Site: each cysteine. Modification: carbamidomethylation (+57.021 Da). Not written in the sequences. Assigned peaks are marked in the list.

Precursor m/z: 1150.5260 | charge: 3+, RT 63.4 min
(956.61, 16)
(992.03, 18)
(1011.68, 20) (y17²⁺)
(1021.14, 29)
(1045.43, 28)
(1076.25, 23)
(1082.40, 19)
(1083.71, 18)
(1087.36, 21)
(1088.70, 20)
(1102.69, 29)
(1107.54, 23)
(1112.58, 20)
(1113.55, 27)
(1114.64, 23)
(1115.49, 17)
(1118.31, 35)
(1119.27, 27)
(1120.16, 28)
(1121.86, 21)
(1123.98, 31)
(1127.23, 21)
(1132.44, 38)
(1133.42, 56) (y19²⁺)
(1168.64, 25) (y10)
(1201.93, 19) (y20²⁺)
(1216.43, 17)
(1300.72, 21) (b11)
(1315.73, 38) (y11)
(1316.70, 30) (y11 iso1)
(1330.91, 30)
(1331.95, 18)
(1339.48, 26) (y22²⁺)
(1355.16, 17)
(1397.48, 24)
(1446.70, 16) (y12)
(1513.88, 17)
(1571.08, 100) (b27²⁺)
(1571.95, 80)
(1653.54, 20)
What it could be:
#1 TSELNLDQFHDKTPYTIMFGPDKCGEDYK, 0.90
Modifications: only the fixed ones
Elemental formula: C152H225N37O51S2
Theoretical neutral mass: 3448.5592 Da
Mass error: -0.9 ppm
Bonds covered: 9 of 28
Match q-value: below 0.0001
From protein: Calnexin (Canx, P35565)
Species: Rattus norvegicus
Measured neutral mass: 3448.556 Da

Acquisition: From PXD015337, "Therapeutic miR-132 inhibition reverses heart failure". The sample material stems from Rattus norvegicus. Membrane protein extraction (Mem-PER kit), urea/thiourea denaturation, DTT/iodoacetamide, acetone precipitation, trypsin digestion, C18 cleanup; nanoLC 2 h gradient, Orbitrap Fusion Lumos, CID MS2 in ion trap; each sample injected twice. Sample details: material: neonatal rat cardiomyocytes, membrane protein fraction. Protease used: trypsin. Instrument = Orbitrap Fusion Lumos. Fragments were measured at unit resolution, so match them within 0.5 m/z.